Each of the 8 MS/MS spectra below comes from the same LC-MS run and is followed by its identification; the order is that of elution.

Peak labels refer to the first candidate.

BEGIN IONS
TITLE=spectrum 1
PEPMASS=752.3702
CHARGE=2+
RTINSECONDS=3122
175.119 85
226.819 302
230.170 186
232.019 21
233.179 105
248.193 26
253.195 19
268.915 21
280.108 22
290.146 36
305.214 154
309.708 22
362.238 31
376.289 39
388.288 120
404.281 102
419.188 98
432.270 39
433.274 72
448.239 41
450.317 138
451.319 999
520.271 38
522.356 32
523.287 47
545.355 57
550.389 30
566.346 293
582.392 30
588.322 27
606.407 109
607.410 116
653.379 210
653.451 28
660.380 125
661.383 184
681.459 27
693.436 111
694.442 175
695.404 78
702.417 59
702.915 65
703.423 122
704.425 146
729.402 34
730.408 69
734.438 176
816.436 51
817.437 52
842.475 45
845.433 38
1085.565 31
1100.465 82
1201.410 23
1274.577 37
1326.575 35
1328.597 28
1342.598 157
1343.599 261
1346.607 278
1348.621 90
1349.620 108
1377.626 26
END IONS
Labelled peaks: 175.12: y1+; 290.15: y2+; 419.19: y3+; 1100.47: y8+; 404.28: b1+; 695.40: b3+; 842.48: b4+; 1085.57: b6+; 376.29: a1+; 305.21: cleaved tag
Top hit: (tmtpro)-VYQFQDEDR, probability 90%
Modifications: a TMTpro tag on the N-terminus
Error: -4.5 ppm
Neutral mass: 1502.726 Da

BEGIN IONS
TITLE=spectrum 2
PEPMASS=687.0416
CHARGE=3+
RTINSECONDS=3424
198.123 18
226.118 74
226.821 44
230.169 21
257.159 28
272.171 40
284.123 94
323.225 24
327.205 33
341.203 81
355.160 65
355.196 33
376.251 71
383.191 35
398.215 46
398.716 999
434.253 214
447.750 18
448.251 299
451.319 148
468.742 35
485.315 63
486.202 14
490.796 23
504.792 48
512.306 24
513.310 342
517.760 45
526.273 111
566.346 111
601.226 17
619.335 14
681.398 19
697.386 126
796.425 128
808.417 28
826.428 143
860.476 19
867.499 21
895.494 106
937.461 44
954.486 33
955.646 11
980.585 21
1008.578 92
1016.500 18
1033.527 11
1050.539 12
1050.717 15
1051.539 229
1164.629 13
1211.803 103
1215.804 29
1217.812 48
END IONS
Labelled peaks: 451.32: y1+; 566.35: y2+; 697.39: y3+; 826.43: y4+; 954.49: y5+; 1051.54: y6+; 526.27: y6++; 1164.63: y7+; 376.25: b1+; 513.31: b2+; 257.16: b2++; 681.40: b4+; 341.20: b4++; 796.43: b5+; 398.72: b5++; 895.49: b6+; 448.25: b6++; 1008.58: b7+; 504.79: b7++; 808.42: y4-H2O+; 937.46: y5-NH3+; 468.74: y5-H2O++; 1033.53: y6-H2O+; 517.76: y6-NH3++; 485.32: a2+; 867.50: a6+; 980.59: a7+; 198.12: int(PQ-CO); 226.12: int(PQ); 284.12: int(PAD); 355.16: int(PQE); 383.19: int(PADV); 486.20: int(PQEM); 601.23: int(PQEMD)
Top hit: (tmtpro)-AHPADVLPQEMDK(tmtpro), probability 99%
Modifications: a TMTpro tag on the N-terminus and a TMTpro tag on K13
Error: -1.7 ppm
Neutral mass: 2058.103 Da

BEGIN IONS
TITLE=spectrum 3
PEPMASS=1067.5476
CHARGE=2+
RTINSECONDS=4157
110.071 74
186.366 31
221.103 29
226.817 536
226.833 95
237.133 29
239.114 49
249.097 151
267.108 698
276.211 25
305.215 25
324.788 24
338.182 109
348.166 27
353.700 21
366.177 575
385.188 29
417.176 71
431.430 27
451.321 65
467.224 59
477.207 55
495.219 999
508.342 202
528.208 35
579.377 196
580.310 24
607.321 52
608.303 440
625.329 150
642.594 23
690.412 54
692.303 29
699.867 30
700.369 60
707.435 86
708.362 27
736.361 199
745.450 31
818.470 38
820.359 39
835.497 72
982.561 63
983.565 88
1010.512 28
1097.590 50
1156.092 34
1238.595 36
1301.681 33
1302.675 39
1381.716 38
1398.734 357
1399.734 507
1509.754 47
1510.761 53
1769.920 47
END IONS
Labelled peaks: 451.32: y1+; 508.34: y2+; 579.38: y3+; 707.44: y4+; 835.50: y5+; 982.56: y6+; 1097.59: y7+; 1301.68: y9+; 1398.73: y10+; 699.87: y10++; 267.11: b2+; 366.18: b3+; 495.22: b4+; 608.30: b5+; 736.36: b6+; 690.41: y4-NH3+; 818.47: y5-NH3+; 1381.72: y10-NH3+; 1509.75: y11-NH3+; 249.10: b2-H2O+; 348.17: b3-H2O+; 477.21: b4-H2O+; 239.11: a2+; 338.18: a3+; 467.22: a4+; 580.31: a5+; 708.36: a6+; 237.13: int(HV); 417.18: int(PGFD); 692.30: int(PGFDFQ); 110.07: immonium H; 305.22: cleaved tag; 1302.68: y9+ 13C; 1399.73: y10+ 13C; 1510.76: y11-NH3+ 13C
Top hit: (ac)-SHVELQPGFDFQQAGK(tmtpro), probability 99%
Modifications: acetylation on the N-terminus and a TMTpro tag on K16
Error: -0.4 ppm
Neutral mass: 2133.081 Da

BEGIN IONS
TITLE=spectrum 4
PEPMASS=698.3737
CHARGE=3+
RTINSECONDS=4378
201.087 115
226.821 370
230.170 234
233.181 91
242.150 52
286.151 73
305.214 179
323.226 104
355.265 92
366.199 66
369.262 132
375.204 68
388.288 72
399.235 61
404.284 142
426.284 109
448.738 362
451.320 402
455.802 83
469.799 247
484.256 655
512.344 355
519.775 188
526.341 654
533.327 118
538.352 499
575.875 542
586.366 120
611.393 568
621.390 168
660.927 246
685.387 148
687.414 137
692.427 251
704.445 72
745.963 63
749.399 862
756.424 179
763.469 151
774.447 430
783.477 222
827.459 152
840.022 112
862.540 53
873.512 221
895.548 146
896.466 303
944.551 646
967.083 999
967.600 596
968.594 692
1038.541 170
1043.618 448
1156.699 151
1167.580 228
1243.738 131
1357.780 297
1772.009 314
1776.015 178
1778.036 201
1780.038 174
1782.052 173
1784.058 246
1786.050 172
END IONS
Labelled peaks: 451.32: y1+; 538.35: y2+; 685.39: y3+; 756.42: y4+; 827.46: y5+; 404.28: b1+; 533.33: b2+; 749.40: b4+; 896.47: b5+; 1038.54: b7+; 1167.58: b8+; 621.39: y3-CH4SO+; 692.43: y4-CH4SO+; 519.78: y7-NH3++; 242.15: int(VAA); 305.21: cleaved tag
Top hit: (tmtpro)-VETDFAAEVAAM(ox)SK(tmtpro), probability 99%
Modifications: a TMTpro tag on the N-terminus, oxidation on M12 and a TMTpro tag on K14
Error: -0.7 ppm
Neutral mass: 2092.099 Da
Looks chimeric with: (tmtpro)-K(tmtpro)NSLVAVSTGLLQR/3 at m/z 698.77, with 586.37: y5+; 687.41: y6+; 774.45: y7+; 873.51: y8+; 944.55: y9+; 1043.62: y10+; 1156.70: y11+; 1243.74: y12+; 1357.78: y13+

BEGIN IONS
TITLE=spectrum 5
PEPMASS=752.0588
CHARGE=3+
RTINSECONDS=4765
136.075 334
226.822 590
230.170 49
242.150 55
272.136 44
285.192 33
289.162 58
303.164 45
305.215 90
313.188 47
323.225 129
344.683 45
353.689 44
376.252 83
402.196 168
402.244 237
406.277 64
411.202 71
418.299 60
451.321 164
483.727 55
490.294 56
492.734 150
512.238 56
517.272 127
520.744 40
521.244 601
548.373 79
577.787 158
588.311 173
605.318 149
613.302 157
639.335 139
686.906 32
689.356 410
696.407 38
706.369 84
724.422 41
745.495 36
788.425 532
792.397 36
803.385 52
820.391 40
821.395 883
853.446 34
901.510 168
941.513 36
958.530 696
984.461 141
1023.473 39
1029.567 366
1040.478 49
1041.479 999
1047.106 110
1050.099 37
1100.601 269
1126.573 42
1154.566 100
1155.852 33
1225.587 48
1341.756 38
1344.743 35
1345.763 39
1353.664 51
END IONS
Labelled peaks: 289.16: y2+; 402.24: y3+; 517.27: y4+; 588.31: y5+; 689.36: y6+; 788.43: y7+; 901.51: y8+; 958.53: y9+; 1029.57: y10+; 1100.60: y11+; 376.25: b1+; 490.29: b2+; 605.32: b3+; 706.37: b4+; 821.40: b5+; 984.46: b6+; 1041.48: b7+; 1154.57: b8+; 1353.66: b11+; 272.14: y2-NH3+; 941.51: y9-NH3+; 803.39: b5-H2O+; 1023.47: b7-H2O+; 1126.57: a8+; 242.15: int(GLA); 313.19: int(GLAA); 136.08: immonium Y; 305.22: cleaved tag
Top hit: (tmtpro)-ANDTDYGLAAGIVTADLNR, probability 99%
Modifications: a TMTpro tag on the N-terminus
Error: -0.7 ppm
Neutral mass: 2253.155 Da

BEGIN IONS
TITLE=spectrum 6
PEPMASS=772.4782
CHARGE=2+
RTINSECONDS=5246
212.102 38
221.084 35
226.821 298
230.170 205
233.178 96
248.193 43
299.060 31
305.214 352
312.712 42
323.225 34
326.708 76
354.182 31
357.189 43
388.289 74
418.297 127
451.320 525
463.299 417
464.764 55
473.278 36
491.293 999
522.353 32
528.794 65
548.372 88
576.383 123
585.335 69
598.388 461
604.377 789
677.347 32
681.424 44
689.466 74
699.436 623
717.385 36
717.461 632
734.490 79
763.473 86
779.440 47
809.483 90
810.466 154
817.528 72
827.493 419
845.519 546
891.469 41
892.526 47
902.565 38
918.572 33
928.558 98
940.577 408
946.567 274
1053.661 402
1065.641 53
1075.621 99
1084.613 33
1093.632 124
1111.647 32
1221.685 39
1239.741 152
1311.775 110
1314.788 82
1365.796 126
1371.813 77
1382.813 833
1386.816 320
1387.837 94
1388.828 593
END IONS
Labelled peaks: 451.32: y1+; 598.39: y2+; 699.44: y3+; 827.49: y4+; 940.58: y5+; 1053.66: y6+; 491.29: b1+; 604.38: b2+; 717.46: b3+; 845.52: b4+; 946.57: b5+; 1093.63: b6+; 681.42: y3-H2O+; 809.48: y4-H2O+; 810.47: y4-NH3+; 928.56: b5-H2O+; 1075.62: b6-H2O+; 463.30: a1+; 576.38: a2+; 689.47: a3+; 817.53: a4+; 918.57: a5+; 1065.64: a6+; 763.47: prec-H2O++; 305.21: cleaved tag
Top hit: (tmtpro)-WLLQTFK(tmtpro), probability 99%
Modifications: a TMTpro tag on the N-terminus and a TMTpro tag on K7
Error: -0.1 ppm
Neutral mass: 1542.942 Da

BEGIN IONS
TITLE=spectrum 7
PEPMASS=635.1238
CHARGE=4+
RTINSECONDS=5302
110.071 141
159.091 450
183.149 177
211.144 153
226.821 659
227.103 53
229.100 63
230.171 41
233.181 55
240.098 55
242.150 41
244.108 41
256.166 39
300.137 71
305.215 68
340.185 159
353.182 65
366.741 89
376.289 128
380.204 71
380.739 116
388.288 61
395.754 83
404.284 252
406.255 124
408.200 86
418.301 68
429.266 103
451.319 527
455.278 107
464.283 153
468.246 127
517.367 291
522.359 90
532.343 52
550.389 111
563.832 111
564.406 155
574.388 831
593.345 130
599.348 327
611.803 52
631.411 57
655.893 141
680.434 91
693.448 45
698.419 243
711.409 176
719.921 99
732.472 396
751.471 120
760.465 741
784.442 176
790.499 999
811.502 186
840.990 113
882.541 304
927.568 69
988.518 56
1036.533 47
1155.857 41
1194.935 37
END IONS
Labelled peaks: 451.32: y1+; 564.41: y2+; 693.45: y3+; 790.50: y4+; 395.75: y4++; 927.57: y5+; 464.28: y5++; 563.83: y7++; 599.35: y8++; 655.89: y9++; 719.92: y10++; 784.44: y11++; 840.99: y12++; 593.35: y13+++; 404.28: b1+; 517.37: b2+; 574.39: b3+; 760.47: b4+; 455.28: y5-H2O++; 711.41: y10-NH3++; 376.29: a1+; 732.47: a4+; 183.15: int(PL-CO); 211.14: int(PL); 227.10: int(PE); 242.15: int(QL); 244.11: int(GW); 256.17: int(LAA); 340.19: int(PLE); 408.20: int(AAQH); 468.25: int(PLEQ); 110.07: immonium H; 159.09: immonium W; 305.22: cleaved tag
Top hit: (tmtpro)-VLGWPLEQLAAQHPELK(tmtpro), probability 99%
Modifications: a TMTpro tag on the N-terminus and a TMTpro tag on K17
Error: -0.1 ppm
Neutral mass: 2536.466 Da

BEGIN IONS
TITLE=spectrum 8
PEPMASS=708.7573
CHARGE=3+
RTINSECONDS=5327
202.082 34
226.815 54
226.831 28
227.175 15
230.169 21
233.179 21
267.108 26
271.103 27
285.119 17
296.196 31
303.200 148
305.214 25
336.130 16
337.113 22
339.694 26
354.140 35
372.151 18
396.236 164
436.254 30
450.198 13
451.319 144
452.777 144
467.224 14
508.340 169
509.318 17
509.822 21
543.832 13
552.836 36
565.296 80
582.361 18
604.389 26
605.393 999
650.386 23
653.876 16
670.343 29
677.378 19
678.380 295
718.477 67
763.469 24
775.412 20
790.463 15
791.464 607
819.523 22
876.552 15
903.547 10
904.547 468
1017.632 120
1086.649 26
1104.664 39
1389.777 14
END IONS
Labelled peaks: 451.32: y1+; 508.34: y2+; 605.39: y3+; 303.20: y3++; 718.48: y4+; 819.52: y5+; 436.25: b1+; 565.30: b2+; 678.38: b3+; 791.46: b4+; 904.55: b5+; 1017.63: b6+; 1104.66: b7+; 1086.65: b7-H2O+; 650.39: a3+; 763.47: a4+; 876.55: a5+; 202.08: int(SN); 227.18: int(LL); 305.21: cleaved tag
Top hit: (tmtpro)-MELLLLSNSTLPGK(tmtpro), probability 99%
Modifications: a TMTpro tag on the N-terminus and a TMTpro tag on K14
Error: -1.0 ppm
Neutral mass: 2123.250 Da

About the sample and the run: Digested with trypsin. Spectra were acquired on Orbitrap Fusion Lumos.